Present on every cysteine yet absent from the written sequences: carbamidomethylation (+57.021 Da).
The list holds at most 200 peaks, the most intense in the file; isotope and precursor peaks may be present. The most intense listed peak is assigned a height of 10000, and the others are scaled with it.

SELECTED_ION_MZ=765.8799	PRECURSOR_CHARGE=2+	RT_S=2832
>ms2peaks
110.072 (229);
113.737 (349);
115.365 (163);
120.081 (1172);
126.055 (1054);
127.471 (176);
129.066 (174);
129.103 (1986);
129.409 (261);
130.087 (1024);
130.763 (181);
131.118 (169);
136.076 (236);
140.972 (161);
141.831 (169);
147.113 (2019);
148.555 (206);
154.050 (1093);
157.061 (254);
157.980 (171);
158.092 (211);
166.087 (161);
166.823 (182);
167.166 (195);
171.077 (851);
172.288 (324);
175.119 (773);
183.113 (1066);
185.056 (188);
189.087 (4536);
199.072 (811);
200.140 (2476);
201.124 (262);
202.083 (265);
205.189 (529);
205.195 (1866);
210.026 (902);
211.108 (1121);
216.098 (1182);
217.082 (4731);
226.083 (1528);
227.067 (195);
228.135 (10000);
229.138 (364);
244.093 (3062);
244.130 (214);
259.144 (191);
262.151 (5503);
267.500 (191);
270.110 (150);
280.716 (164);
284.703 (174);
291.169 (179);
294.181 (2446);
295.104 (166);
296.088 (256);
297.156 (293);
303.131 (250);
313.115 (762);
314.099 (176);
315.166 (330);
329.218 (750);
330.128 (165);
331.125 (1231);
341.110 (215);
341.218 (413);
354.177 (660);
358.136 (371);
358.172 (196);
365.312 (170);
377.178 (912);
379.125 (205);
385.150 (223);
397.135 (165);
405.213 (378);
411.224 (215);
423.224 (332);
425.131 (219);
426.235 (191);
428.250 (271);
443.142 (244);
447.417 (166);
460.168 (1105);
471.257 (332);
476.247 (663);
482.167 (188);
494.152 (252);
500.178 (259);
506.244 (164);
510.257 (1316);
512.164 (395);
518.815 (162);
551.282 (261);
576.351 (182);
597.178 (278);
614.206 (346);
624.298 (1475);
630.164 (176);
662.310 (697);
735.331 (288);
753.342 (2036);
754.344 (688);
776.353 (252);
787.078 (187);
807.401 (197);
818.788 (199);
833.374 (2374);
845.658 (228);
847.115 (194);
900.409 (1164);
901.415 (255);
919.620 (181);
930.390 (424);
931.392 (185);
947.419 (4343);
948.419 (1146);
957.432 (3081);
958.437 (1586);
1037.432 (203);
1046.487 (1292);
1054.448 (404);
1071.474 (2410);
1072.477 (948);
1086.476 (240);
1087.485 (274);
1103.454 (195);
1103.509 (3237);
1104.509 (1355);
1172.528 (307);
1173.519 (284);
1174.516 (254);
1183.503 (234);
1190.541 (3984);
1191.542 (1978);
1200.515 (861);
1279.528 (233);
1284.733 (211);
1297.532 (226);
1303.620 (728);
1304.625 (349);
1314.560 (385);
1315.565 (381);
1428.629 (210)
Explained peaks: 175.12 is y1 | 262.15 is y2 | 377.18 is y3 | 476.25 is y4 | 662.31 is y6 | 776.35 is y7 | 833.37 is y8 | 947.42 is y9 | 1046.49 is y10 | 1103.51 is y11 | 1190.54 is y12 | 1303.62 is y13 | 228.14 is b2 | 341.22 is b3 | 428.25 is b4 | 158.09 is y1-NH3 | 930.39 is y9-NH3 | 1086.48 is y11-NH3 | 1172.53 is y12-H2O | 211.11 is b2-NH3 | 411.22 is b4-NH3 | 200.14 is a2 | 244.13 is int. SGV | 297.16 is int. NIS-H2O | 315.17 is int. NIS | 358.14 is int. GNGE | 358.17 is int. SGVN | 229.14 is b2 13C | 931.39 is y9-NH3 13C | 948.42 is y9 13C | 1087.49 is y11-NH3 13C | 1104.51 is y11 13C | 1191.54 is y12 13C | 1304.63 is y13 13C
Proposed peptides:
- INISGVNGNGEVDSR (prob. 99%)
Mods: none; Calculated monoisotopic mass: 1529.7434 Da; Bond coverage: 12 of 14; Neutral mass: 1529.745 Da; Order taken from the database: I1-N2, G10-E11

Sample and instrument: The digest was prepared with trypsin. Data acquired on Q Exactive.